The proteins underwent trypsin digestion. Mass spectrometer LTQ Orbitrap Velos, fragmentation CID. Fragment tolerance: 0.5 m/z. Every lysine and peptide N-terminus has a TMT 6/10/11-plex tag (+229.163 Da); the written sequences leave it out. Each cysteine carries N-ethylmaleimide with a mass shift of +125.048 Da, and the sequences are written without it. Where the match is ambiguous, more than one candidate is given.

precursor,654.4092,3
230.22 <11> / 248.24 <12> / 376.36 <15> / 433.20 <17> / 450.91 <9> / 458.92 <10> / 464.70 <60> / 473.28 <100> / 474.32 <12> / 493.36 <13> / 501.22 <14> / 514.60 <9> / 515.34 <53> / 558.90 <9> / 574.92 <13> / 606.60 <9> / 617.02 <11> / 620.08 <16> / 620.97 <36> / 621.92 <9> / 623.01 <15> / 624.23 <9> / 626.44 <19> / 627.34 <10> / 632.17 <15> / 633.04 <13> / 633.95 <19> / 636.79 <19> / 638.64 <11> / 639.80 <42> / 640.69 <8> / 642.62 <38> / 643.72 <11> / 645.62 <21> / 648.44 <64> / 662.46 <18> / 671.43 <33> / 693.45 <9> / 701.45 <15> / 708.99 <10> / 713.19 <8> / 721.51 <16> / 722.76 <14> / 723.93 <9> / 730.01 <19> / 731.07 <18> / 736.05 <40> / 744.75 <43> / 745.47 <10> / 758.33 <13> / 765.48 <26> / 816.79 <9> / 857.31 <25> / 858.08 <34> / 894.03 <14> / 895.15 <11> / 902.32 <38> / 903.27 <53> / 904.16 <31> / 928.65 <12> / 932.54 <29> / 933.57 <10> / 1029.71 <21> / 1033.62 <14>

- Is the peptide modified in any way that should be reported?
  No modification to report.

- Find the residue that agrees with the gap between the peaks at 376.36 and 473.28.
  With a residue mass of 97.05, proline (P) matches the gap of 96.92.

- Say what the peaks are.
  376.36 [y1], 464.70 [b4^2], 473.28 [y2], 474.32 [y2 13C], 515.34 [b5^2], 620.97 [b7^2], 638.64 [y9^2], 648.44 [p-H2O^3], 671.43 [b8^2], 721.51 [y4], 736.05 [b9-H2O^2], 744.75 [b9^2], 928.65 [b4], 932.54 [y6], 933.57 [y6 13C], 1029.71 [b5], 1033.62 [y7]

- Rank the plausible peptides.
  1. VKLETPNTFPK (high, 99%)

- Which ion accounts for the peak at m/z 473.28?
  m/z 473.28 is due to y2, that is, the last 2 residues (PK), charge 1+.